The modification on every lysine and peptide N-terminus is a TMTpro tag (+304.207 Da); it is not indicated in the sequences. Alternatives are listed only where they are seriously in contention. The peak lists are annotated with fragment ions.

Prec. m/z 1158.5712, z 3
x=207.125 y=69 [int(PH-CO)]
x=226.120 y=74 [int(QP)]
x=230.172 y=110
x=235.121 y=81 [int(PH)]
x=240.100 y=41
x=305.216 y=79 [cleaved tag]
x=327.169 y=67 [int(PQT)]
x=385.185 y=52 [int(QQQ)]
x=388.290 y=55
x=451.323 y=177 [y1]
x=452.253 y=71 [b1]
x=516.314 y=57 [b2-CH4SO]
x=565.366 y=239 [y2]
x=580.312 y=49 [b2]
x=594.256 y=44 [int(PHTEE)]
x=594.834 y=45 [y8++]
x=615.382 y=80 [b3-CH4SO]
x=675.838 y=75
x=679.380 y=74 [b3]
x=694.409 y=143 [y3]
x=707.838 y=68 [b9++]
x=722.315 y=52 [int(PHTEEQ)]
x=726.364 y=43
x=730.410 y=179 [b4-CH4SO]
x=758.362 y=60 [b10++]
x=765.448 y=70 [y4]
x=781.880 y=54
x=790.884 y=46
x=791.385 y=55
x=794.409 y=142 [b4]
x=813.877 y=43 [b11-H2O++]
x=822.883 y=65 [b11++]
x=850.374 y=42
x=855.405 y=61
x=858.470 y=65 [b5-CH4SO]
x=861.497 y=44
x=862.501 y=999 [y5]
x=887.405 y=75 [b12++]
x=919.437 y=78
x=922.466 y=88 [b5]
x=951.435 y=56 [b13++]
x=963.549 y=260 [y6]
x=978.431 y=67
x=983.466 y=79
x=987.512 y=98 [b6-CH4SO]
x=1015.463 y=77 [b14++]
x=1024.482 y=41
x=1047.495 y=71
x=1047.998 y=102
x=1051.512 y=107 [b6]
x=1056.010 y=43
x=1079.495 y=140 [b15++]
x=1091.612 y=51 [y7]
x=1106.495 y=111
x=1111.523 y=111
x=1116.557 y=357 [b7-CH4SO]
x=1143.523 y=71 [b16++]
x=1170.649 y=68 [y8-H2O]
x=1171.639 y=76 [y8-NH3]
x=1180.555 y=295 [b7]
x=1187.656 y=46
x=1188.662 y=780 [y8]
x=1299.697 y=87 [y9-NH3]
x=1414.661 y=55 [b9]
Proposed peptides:
1. M[Oxidation]QVDQEEPHTEEQQQQPQTPAENK 99%
Mods: oxidation on M1
Chemical formula: C132[13C]14H231N37[15N]4O54S
Intensity explained: 81%
Bond coverage: 22 of 23
Residues whose order the peaks leave open: P8-H9

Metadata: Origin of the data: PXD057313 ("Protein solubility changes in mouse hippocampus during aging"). The specimen is from Mus musculus. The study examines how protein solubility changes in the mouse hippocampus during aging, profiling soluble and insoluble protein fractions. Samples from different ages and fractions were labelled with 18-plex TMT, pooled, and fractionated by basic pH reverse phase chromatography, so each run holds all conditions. Sample conditions: run type: fraction series; material: hippocampus; fraction: 11. The proteins had been digested by trypsin. Tandem mass spectra were obtained on Orbitrap Exploris 480 by means of HCD fragmentation.